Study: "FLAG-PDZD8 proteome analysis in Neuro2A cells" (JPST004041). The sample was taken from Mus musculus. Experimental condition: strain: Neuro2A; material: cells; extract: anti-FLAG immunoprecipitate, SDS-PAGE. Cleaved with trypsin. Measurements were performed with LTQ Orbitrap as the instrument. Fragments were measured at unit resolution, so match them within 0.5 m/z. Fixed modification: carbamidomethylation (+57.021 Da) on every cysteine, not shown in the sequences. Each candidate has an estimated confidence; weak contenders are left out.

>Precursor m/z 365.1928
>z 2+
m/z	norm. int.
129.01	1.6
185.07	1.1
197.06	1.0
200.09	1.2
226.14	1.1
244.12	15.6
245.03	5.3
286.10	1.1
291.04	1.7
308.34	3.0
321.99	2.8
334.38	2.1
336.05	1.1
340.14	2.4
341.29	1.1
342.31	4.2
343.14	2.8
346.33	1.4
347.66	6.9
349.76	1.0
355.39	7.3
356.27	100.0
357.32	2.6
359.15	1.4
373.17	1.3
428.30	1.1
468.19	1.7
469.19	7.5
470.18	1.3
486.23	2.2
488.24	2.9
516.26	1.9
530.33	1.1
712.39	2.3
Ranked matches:
1. DGAELPK | 0.80
2. anything else | 0.20
Fragment matches: b3 or y2 = 244.12; y3-NH3 = 340.14; p-H2O²⁺ = 356.27; b4 = 373.17